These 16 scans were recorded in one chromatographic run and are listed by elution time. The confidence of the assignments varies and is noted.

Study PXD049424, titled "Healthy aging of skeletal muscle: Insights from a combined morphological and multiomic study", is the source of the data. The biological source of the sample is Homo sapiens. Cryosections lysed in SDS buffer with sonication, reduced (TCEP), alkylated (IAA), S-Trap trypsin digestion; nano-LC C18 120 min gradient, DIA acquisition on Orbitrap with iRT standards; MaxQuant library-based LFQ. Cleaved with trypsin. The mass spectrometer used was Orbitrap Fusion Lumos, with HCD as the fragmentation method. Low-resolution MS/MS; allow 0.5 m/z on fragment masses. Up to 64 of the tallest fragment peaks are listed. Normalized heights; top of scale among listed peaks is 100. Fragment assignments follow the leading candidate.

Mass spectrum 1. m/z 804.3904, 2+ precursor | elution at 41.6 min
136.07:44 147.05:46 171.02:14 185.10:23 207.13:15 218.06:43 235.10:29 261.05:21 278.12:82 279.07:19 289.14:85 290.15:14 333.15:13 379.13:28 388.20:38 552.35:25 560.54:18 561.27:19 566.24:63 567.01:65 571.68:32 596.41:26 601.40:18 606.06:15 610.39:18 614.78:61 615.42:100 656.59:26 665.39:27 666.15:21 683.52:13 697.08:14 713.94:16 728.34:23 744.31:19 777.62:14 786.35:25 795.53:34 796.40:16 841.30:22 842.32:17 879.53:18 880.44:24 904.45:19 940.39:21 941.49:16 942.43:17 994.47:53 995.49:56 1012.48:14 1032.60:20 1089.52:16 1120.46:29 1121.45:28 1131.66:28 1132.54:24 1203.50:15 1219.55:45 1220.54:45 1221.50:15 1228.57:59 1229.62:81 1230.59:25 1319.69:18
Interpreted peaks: y1+ 147.05, y2+ 218.06, y3+ 289.14, y4+ 388.20, y6+ 601.40, y8+ 879.53, y9+ 994.47, y10+ 1131.66, y10++ 566.24, y11+ 1228.57, y11++ 614.78, y12++ 665.39, b2+ 278.12, b3+ 379.13, b6+ 728.34, b9+ 1120.46, b10+ 1219.55, b10++ 610.39, b2-NH3+ 261.05, b7-H2O+ 841.30, y10+ isotope 1132.54
Assignment: YNTPHDMFNVVAAK isolated at M+1
Probability correct: 99%
Protein match: Nebulin (NEB, P20929)
Organism: Homo sapiens
Observed mass: 1606.766 Da (M+1 peak)

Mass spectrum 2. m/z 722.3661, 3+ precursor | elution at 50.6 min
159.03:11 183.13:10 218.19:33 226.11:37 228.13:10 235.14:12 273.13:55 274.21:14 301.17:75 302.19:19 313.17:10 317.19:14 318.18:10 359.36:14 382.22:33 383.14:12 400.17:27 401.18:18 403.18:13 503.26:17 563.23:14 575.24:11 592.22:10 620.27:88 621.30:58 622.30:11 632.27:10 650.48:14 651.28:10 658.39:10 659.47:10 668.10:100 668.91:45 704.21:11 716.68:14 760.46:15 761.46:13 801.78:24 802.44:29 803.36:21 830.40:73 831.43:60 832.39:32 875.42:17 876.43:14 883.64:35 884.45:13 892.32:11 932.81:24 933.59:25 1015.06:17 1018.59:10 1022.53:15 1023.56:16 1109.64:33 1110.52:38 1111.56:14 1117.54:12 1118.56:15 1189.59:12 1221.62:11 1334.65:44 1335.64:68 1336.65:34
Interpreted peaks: y2+ 218.19, y3+ 317.19, y4+ 503.26, y5+ 632.27, y6+ 760.46, y7+ 875.42, y8+ 1022.53, y9+ 1109.64, y11+ 1334.65, y11++ 668.10, y14++ 801.78, y16++ 932.81, b2+ 301.17, b3+ 400.17, b4+ 563.23, b5+ 620.27, b6++ 359.36, b7+ 830.40, b3-H2O+ 382.22, a2+ 273.13, a7+ 802.44, imm. W 159.03, b3-H2O+ isotope 383.14
Assignment: HYVYGPLPQSFDKEWVAK isolated at M+1
Probability correct: 75%
Could also be: HYVYGPLPQ[+0.9840]SFDKEWVAK (confidence 10%)
The 1 Da shift has two readings: isotope or deamidation.
Protein match: Cytochrome c oxidase subunit 4 isoform 1, mitochondrial (COX4I1, P13073)
Organism: Homo sapiens
Observed mass: 2164.076 Da (M+1 peak)

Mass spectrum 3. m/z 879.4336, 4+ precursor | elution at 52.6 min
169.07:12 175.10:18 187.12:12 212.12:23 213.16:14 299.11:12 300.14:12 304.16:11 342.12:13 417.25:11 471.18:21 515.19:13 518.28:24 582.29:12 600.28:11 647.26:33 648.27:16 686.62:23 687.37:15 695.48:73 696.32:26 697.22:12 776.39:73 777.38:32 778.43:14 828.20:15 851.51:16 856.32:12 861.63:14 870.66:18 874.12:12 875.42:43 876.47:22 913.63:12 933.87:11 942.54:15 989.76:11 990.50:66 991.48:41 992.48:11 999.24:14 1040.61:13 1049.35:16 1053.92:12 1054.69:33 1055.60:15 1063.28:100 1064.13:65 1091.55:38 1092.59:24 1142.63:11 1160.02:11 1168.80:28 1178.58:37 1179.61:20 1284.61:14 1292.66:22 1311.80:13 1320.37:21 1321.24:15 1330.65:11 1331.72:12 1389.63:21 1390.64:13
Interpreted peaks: y1+ 175.10, y2+ 304.16, y3+ 417.25, y4+ 518.28, y5+ 647.26, y6+ 776.39, y7+ 875.42, y8+ 990.50, y9+ 1091.55, y10+ 1178.58, y11+ 1292.66, y12+ 1389.63, y12++ 695.48, b2+ 187.12, b3+ 300.14, b6+ 600.28, b12+ 1330.65, b15++ 828.20, b17++ 933.87, b19++ 1063.28, b21++ 1168.80, b24++ 1320.37, b25+++ 913.63, b2-H2O+ 169.07, b6-H2O+ 582.29, b18-H2O++ 989.76, y5+ isotope 648.27, y6+ isotope 777.38, y8+ isotope 991.48, y10+ isotope 1179.61, y12+ isotope 1390.64
Assignment: EGLNSVIKPTQYKPVPDEEPNSTDVEETLER isolated at M+1
Probability correct: 80%
Observed mass: 3513.705 Da (M+1 peak)

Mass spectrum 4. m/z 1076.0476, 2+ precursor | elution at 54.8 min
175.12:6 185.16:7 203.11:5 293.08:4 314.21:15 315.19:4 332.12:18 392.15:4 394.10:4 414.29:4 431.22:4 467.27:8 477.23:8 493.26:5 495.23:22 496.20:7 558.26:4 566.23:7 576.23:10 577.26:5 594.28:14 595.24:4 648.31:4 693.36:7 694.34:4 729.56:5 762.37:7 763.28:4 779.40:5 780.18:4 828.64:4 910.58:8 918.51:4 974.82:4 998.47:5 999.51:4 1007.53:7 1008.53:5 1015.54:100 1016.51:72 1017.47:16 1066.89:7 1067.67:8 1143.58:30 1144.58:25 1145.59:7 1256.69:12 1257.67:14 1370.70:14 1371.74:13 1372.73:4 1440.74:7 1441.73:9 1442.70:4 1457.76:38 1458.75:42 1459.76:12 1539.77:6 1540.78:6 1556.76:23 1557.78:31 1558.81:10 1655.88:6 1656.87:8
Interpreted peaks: y4+ 648.31, y7+ 918.51, y8+ 1015.54, y9+ 1143.58, y10+ 1256.69, y12+ 1458.75, y13+ 1557.78, y13++ 779.40, y14+ 1656.87, y15++ 910.58, b2+ 203.11, b3+ 332.12, b4+ 495.23, b5+ 594.28, b6+ 693.36, b9+ 1008.53, y8-NH3+ 998.47, y12-H2O+ 1440.74, y12-NH3+ 1441.73, y13-H2O+ 1539.77, y13-NH3+ 1540.78, b2-H2O+ 185.16, b3-H2O+ 314.21, b4-H2O+ 477.23, b5-H2O+ 576.23, a5+ 566.23, a4+ or y3-H2O+ 467.27, y11+ or b13-H2O+ 1371.74, b4+ isotope 496.20, b5+ isotope 595.24, b6+ isotope 694.34, y8-NH3+ isotope 999.51, y8+ isotope 1016.51, y9+ isotope 1144.58, y12-NH3+ isotope 1442.70, y12+ isotope 1459.76, y13+ isotope 1558.81
Assignment: TTEYVVSN[+0.9840]LKPGVNYYFR
Probability correct: 65%
Could also be: TTEYVVSNLKPGVN[+0.9840]YYFR (confidence 20%)
Positional isomers that this scan does not fully resolve.
Observed mass: 2150.081 Da

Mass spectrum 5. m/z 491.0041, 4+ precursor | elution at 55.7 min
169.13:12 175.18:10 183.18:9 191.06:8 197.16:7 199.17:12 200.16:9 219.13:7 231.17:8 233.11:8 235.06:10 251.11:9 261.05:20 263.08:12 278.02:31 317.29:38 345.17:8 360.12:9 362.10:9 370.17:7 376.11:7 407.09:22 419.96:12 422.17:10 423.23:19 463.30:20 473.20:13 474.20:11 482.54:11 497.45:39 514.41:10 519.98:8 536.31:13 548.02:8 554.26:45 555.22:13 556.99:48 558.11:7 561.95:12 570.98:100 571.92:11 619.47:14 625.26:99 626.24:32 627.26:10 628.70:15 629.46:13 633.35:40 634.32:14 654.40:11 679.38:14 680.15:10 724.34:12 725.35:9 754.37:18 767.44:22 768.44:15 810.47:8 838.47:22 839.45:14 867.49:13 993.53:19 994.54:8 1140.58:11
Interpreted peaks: y1+ 175.18, y2+ 278.02, y3+ 407.09, y4+ 554.26, y5+ 625.26, y6+ 724.34, b9+ 993.53, b9++ 497.45, b10+ 1140.58, b10++ 570.98, b11++ 619.47, y2-NH3+ 261.05, b10-H2O++ or b15+++ 561.95, y4+ isotope 555.22, y5+ isotope 626.24, b9+ isotope 994.54
Assignment: LKDVHETLGFPVAFECR
Probability correct: 99%
Precursor mass error: -0.2 ppm
Protein match: Titin (TTN, Q8WZ42)
Organism: Homo sapiens
Observed mass: 1959.987 Da

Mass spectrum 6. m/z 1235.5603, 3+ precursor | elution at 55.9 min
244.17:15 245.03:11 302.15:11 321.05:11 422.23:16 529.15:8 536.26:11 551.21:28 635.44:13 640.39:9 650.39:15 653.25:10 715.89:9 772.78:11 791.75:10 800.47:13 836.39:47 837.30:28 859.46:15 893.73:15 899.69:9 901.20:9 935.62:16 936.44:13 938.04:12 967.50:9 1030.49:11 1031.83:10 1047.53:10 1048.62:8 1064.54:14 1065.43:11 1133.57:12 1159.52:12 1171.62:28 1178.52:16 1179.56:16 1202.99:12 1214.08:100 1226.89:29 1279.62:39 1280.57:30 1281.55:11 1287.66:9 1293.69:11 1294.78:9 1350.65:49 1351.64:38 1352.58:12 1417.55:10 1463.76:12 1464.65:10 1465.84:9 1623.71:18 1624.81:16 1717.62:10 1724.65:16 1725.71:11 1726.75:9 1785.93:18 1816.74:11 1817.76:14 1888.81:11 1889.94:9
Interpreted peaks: y3+ 321.05, y4+ 422.23, y5+ 551.21, y6+ 650.39, y8+ 836.39, y10+ 1064.54, y11+ 1178.52, y12+ 1279.62, y12++ 640.39, y13+ 1350.65, y14+ 1463.76, y15+ 1623.71, b6+ 653.25, b7+ 800.47, b9+ 1030.49, b10+ 1159.52, b11+ 1287.66, b15+ 1717.62, b15++ 859.46, b16+ 1816.74, y10-NH3+ 1047.53, b5-H2O+ 536.26, b6-H2O+ or b11-H2O++ 635.44, y9+ or y17-H2O++ 935.62, y8+ isotope 837.30, y10-NH3+ isotope 1048.62, y10+ isotope 1065.43, y12+ isotope 1280.57, y13+ isotope 1351.64, y14+ isotope 1464.65, y15+ isotope 1624.81, b16+ isotope 1817.76
Assignment: THTLTVM[+15.9949]TEEQEDEGVYTC[+57.0215]IATNEVGEVETSSK isolated at M+1
Probability correct: 95%
Protein match: Titin (TTN, Q8WZ42)
Organism: Homo sapiens
Observed mass: 3703.659 Da (M+1 peak)

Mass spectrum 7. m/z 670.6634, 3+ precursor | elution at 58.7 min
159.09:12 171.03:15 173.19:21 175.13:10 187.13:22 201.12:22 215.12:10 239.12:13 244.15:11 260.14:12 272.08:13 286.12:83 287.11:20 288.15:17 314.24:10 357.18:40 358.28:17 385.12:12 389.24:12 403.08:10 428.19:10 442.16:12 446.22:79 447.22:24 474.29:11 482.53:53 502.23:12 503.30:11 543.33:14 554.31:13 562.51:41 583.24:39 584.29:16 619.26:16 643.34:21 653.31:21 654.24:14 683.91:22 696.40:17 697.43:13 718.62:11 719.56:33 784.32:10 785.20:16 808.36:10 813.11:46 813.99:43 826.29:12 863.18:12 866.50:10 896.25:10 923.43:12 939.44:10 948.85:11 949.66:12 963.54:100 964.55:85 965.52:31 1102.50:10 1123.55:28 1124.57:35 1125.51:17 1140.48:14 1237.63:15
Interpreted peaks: nothing assigned
Assignment: no confident match
Observed mass: 2008.968 Da

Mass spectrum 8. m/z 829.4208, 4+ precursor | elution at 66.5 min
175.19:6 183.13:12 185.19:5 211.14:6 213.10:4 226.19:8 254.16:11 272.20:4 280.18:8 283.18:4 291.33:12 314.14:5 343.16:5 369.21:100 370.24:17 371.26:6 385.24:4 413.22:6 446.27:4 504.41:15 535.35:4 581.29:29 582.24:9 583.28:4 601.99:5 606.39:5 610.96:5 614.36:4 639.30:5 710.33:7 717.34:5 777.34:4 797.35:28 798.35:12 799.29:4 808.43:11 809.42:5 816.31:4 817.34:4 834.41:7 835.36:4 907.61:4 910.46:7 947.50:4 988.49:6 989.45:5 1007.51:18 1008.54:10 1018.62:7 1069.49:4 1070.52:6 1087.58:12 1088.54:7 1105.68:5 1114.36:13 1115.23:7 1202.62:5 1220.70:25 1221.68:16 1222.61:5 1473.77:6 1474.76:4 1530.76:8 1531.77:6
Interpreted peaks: y1+ 175.19, y3+ 369.21, y3++ 185.19, y5+ 581.29, y5++ 291.33, y6+ 710.33, y7+ 797.35, y8+ 910.46, y9+ 1007.51, y9++ 504.41, y21++ 1114.36, b4+ 371.26, b6+ 614.36, b7+ 777.34, b8+ 834.41, b10+ 988.49, b24++ 1202.62, b2-H2O+ 183.13, b8-H2O+ 816.31, b8-NH3+ 817.34, b11-H2O+ 1069.49, b11-NH3+ 1070.52, b3-H2O+ or y2-H2O+ 254.16, b11+ or b22-H2O++ 1087.58, y3+ isotope 370.24, y5+ isotope 582.24, y7+ isotope 798.35, b8+ isotope 835.36, y9+ isotope 1008.54
Assignment: VTAVNEYGPGVPTDVPKPVLASDPLSEPDPPR isolated at M+1
Probability correct: 50%
Observed mass: 3313.654 Da (M+1 peak)

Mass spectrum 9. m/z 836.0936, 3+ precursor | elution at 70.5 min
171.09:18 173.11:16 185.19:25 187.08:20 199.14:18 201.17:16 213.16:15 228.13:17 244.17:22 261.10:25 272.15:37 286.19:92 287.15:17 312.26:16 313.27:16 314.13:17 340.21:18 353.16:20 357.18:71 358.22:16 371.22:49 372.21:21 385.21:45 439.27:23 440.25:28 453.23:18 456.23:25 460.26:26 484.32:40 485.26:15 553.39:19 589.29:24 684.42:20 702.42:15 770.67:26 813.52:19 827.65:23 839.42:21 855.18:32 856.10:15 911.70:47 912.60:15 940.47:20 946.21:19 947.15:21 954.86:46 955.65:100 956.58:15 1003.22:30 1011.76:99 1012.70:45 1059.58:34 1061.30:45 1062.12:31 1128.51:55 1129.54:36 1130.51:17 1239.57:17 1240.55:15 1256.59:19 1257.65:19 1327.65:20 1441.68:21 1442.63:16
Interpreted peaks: y2+ 261.10, y4+ 460.26, y5+ 589.29, y6+ 702.42, y7+ 839.42, y8+ 940.47, y10+ 1128.51, y11+ 1256.59, y12+ 1327.65, y16++ 855.18, y17++ 911.70, y18++ 955.65, y19++ 1011.76, y20++ 1061.30, b2+ 171.09, b3+ 286.19, b4+ 385.21, b5+ 484.32, b7+ 684.42, b21++ 1059.58, y2-NH3+ 244.17, y3-H2O+ 371.22, y11-NH3+ 1239.57, a4+ 357.18, b5+ isotope 485.26, y10+ isotope 1129.54, y11-NH3+ isotope 1240.55
Assignment: IGDVVLSIDGIN[-17.0265]AQGMTHLEAQNK
Probability correct: 60%
Observed mass: 2505.259 Da

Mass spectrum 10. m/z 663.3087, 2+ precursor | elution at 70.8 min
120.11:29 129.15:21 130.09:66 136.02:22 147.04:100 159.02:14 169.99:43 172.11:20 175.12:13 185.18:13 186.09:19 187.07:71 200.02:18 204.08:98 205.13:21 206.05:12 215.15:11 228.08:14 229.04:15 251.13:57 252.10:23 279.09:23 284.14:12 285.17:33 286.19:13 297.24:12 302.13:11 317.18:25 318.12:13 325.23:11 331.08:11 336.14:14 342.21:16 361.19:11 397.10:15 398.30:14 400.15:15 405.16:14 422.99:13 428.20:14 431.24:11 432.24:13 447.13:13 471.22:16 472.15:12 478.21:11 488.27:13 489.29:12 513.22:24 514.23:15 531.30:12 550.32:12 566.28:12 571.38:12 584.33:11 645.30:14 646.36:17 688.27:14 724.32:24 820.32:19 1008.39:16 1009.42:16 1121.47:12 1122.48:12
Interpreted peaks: y1+ 147.04, y2+ 204.08, y3+ 317.18, y4+ 432.24, b2+ 279.09, b3+ 336.14, b7+ 724.32, y1-H2O+ 129.15, y2-H2O+ 186.09, y2-NH3+ 187.07, y5-H2O+ 471.22, b4-H2O+ 405.16, a2+ 251.13, imm. F 120.11
Assignment: MFGSSVDLGN[+0.9840]LGQ
Probability correct: 80%
Could also be: MFGSSVDLGNLGQ isolated at M+1 (confidence 10%)
The 1 Da shift has two readings: isotope or deamidation.
Protein match: cAMP-dependent protein kinase type II-alpha regulatory subunit (PRKAR2A, P13861)
Organism: Homo sapiens
Observed mass: 1324.603 Da

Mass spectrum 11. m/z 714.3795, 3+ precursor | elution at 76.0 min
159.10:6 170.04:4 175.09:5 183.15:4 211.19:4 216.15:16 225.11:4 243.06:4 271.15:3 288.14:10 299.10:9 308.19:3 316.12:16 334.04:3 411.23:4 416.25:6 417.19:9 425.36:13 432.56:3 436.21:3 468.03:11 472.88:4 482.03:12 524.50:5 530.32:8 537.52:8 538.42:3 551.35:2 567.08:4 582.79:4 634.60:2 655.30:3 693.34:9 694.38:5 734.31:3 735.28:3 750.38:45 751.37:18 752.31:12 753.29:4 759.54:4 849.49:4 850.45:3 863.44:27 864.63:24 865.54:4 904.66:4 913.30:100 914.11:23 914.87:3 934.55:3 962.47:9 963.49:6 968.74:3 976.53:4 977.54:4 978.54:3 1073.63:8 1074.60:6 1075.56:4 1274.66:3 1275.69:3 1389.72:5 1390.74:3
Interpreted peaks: y1+ 175.09, y3+ 417.19, y4+ 530.32, y5+ 693.34, y6+ 750.38, y7+ 863.44, y8+ 976.53, y9+ 1073.63, y9++ 537.52, y12+ 1274.66, y13+ 1389.72, y14++ 759.54, y17++ 913.30, y18++ 977.54, b2+ 316.12, b11++ 582.79, b2-NH3+ 299.10, b6-NH3+ 734.31, b9-H2O+ 962.47, a2+ 288.14, b9-H2O++ or b9-NH3++ 482.03, y5+ isotope 694.38, b9-H2O+ isotope 963.49, y9+ isotope 1074.60
Assignment: WEPPLKDGGSPILGYIIER isolated at M+1
Probability correct: 90%
Protein match: Titin (TTN, Q8WZ42)
Organism: Homo sapiens
Observed mass: 2140.117 Da (M+1 peak)

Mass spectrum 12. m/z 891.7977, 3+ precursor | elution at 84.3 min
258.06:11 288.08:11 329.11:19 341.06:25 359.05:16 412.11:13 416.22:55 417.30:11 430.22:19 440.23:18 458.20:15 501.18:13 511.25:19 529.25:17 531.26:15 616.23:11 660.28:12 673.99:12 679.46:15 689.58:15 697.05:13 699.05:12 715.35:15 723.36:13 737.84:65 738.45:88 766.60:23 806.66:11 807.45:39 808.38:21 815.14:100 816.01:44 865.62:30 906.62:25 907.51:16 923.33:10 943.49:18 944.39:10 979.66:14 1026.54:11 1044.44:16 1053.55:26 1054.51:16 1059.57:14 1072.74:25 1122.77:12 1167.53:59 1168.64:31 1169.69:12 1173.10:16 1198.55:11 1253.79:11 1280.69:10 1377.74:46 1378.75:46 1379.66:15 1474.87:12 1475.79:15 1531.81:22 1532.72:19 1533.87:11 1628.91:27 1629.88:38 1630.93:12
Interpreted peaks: y3+ 416.22, y4+ 531.26, y5+ 660.28, y6+ 807.45, y7+ 906.62, y8+ 1053.55, y9+ 1167.53, y10+ 1280.69, y11+ 1377.74, y11++ 689.58, y12+ 1474.87, y12++ 737.84, y13+ 1531.81, y13++ 766.60, y14+ 1628.91, y14++ 815.14, y15++ 865.62, y16++ 923.33, y17++ 979.66, y19++ 1072.74, y21++ 1173.10, b3+ 329.11, b4+ 430.22, b5+ 529.25, b6+ 616.23, b7+ 715.35, b9+ 943.49, b10+ 1044.44, b12+ 1198.55, b14++ 697.05, b4-H2O+ 412.11, b5-H2O+ 511.25, b10-H2O+ 1026.54, y3+ isotope 417.30, y6+ isotope 808.38, y7+ isotope 907.51, b9+ isotope 944.39, y8+ isotope 1054.51, y9+ isotope 1168.64, y11+ isotope 1378.75, y13+ isotope 1532.72
Assignment: APC[+57.0215]TVSVLDTPGPPINFVFEDIRK isolated at M+1
Probability correct: 90%
Protein match: Titin (TTN, Q8WZ42)
Organism: Homo sapiens
Observed mass: 2672.371 Da (M+1 peak)

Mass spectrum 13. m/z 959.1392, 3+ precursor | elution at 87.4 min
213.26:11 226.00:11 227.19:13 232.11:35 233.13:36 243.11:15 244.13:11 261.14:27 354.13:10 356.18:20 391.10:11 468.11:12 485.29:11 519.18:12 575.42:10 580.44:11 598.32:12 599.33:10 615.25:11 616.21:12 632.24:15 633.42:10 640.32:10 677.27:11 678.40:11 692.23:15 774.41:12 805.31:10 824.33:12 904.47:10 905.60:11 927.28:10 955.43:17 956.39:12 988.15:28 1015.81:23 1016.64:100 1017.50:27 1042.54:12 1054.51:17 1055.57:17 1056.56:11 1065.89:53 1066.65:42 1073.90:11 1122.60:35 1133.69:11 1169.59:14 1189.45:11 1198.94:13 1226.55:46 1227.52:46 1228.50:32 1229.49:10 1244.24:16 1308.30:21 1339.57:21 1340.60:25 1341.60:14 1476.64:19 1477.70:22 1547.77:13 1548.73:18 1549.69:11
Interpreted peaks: y2+ 232.11, y5+ 519.18, y7+ 677.27, y8+ 824.33, y9+ 955.43, y10+ 1054.51, y11+ 1169.59, y12+ 1226.55, y13+ 1339.57, y14+ 1476.64, y15+ 1547.77, y15++ 774.41, y21++ 1065.89, y25++ 1308.30, b2+ 261.14, b2-H2O+ 243.11, b5-H2O+ 615.25, b5-NH3+ 616.21, a2+ 233.13, y9+ isotope 956.39
Assignment: LFEN[+0.9840]QLVGPESIAHIGDVMFTGTADGR
Probability correct: 35%
Could also be: LFENQ[+0.9840]LVGPESIAHIGDVMFTGTADGR (confidence 30%)
Positional isomers that this scan does not fully resolve.
Observed mass: 2874.396 Da

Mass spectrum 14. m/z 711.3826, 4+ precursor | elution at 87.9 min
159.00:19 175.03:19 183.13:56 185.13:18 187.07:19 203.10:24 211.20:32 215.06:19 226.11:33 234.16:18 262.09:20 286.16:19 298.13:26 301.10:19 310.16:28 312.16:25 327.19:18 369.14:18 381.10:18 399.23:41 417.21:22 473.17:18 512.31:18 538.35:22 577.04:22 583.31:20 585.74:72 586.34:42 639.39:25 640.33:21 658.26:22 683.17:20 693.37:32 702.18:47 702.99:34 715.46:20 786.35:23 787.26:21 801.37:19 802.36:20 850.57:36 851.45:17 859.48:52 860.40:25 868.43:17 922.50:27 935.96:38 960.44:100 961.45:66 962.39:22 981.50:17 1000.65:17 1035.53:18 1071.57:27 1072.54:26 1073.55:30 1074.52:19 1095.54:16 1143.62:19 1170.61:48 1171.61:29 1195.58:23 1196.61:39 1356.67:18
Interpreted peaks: y2+ 310.16, y4+ 538.35, y5+ 639.39, y6+ 802.36, y7+ 859.48, y8+ 960.44, y9+ 1073.55, y10+ 1170.61, y10++ 585.74, b2+ 203.10, b4+ 417.21, b2-H2O+ 185.13, b3-H2O+ 298.13, b4-H2O+ 399.23, b5-H2O+ 512.31, b6-H2O+ 583.31, b8-H2O+ 868.43, b22-H2O++ 1143.62, a2+ 175.03, imm. W 159.00, y7+ isotope 860.40, y8+ isotope 961.45, y9+ isotope 1074.52, y10+ isotope 1171.61
Assignment: TTITIAWVKPLFDGGAPITGYTVEYK isolated at M+1
Probability correct: 90%
Protein match: Titin (TTN, Q8WZ42)
Organism: Homo sapiens
Observed mass: 2841.501 Da (M+1 peak)

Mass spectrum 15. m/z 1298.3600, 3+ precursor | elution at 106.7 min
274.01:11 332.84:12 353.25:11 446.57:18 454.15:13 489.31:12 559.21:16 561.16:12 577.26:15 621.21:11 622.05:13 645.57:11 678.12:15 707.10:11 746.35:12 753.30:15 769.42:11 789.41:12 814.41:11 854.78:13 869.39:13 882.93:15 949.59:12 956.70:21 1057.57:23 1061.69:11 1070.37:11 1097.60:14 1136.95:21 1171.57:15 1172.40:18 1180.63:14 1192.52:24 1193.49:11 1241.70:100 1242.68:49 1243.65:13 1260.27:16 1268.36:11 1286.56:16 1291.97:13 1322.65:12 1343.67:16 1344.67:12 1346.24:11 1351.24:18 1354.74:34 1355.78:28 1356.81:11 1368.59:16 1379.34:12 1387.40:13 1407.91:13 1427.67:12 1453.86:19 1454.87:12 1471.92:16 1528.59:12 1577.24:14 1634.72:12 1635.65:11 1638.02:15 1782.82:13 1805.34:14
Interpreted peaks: nothing assigned
Assignment: unassigned
Observed mass: 3892.058 Da

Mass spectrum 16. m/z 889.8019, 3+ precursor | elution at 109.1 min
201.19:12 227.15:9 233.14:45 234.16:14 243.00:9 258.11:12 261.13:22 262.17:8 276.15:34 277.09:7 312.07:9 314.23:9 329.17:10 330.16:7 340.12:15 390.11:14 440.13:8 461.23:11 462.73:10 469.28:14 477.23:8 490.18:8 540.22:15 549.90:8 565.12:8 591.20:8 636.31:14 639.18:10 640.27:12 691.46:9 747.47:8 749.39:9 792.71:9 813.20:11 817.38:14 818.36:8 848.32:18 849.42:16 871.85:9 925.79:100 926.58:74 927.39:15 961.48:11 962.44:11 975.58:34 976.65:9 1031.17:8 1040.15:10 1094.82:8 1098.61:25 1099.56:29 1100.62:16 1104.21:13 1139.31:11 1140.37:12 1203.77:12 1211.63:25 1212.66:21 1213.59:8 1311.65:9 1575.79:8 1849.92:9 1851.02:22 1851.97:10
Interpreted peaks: y2+ 276.15, y5+ 565.12, y6+ 636.31, y7+ 749.39, y8+ 848.32, y9+ 961.48, y10+ 1098.61, y10++ 549.90, y11+ 1211.63, y13++ 691.46, y17+ 1849.92, y17++ 925.79, y20++ 1104.21, b2+ 261.13, b3+ 390.11, b4+ 461.23, b7+ 818.36, b21++ 1139.31, y2-H2O+ 258.11, a2+ 233.14, y11+ isotope 1212.66
Assignment: FIEAEQ[+0.9840]VPELEAVLHLVIASSDTR
Probability correct: 50%
Observed mass: 2666.384 Da